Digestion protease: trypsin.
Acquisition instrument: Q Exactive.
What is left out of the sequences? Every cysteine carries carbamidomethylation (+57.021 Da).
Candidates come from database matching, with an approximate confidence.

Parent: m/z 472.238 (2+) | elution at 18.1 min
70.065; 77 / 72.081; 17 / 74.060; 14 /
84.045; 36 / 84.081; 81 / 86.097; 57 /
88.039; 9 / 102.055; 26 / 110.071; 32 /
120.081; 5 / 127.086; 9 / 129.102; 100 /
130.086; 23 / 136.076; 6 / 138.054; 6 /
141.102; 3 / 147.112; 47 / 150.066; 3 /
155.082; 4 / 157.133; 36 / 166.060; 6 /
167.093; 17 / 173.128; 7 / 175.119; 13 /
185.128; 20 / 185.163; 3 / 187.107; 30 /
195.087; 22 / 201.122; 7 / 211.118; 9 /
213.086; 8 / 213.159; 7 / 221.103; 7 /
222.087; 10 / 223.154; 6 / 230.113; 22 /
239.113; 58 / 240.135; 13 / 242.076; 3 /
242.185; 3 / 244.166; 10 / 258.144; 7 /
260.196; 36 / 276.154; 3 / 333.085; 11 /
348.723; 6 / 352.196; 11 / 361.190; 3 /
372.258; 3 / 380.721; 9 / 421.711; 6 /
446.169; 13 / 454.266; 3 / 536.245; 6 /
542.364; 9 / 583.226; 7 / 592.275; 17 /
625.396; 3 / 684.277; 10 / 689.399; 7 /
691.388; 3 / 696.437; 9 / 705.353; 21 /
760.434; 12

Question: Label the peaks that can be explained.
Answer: a_1 74.060, imm K-NH3 84.081, imm L/I 86.097, imm D 88.039, imm H 110.071, y_1-H2O 129.102, y_1-NH3 130.086, y_1 147.112, a_2 211.118, b_2-H2O 221.103, b_2 239.113, y_2-H2O 242.185, y_2 260.196, internal-GCD 333.085, b_3 352.196, y_7²⁺ 421.711, internal-IGCD 446.169, y_5 592.275, b_6 684.277, y_6 705.353

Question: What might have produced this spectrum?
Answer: THIGCDIK
Confidence: confident

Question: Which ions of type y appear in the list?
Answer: y1, y2, y5, y6 and y7.

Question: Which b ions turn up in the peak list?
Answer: b2, b3 and b6.

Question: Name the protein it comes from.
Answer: Inverted formin-2 (MEDL_12791, A0A8S3QS70), residues 342 to 349.